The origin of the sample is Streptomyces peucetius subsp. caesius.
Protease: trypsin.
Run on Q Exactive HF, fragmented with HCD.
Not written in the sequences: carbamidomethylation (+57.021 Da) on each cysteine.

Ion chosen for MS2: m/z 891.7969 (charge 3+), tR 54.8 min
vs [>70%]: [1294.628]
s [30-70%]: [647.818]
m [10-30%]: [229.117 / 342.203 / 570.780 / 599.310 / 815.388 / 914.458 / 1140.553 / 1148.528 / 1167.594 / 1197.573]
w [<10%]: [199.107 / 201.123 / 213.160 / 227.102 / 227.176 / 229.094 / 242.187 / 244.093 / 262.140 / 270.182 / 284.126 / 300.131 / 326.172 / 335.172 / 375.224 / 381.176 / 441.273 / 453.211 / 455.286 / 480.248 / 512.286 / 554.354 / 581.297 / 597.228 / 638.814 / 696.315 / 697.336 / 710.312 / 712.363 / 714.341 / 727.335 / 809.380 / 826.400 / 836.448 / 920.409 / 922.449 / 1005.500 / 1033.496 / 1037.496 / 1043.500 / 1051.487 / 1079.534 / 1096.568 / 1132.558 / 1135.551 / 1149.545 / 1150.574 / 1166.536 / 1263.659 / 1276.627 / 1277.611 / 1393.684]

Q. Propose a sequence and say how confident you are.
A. LDILVNNAADGALVPGPEVTDSHLDK, 99%

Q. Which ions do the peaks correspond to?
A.
int PE-CO	199.107
a2	201.123
int LV	213.160
int PE	227.102
int IL	227.176
int NN	229.094
b2	229.117
int ADG	244.093
y2	262.140
int GPE	284.126
int NNA	300.131
int PEV	326.172
b3	342.203
y3	375.224
int PGPE	381.176
int DILV	441.273
int DSHL	453.211
b4	455.286
int PGPEV	480.248
y4	512.286
b5	554.354
y10 2+	570.780
int PGPEVT	581.297
y5	599.310
y12-H2O 2+	638.814
y12 2+	647.818
y6	714.341
y7	815.388
b8-NH3	836.448
y8	914.458
y9	1043.500
b11-NH3	1079.534
b11	1096.568
y10	1140.553
b12-NH3	1150.574
b12	1167.594
y11	1197.573
b13-NH3	1263.659
y12-H2O	1276.627
y12-NH3	1277.611
y12	1294.628
y13	1393.684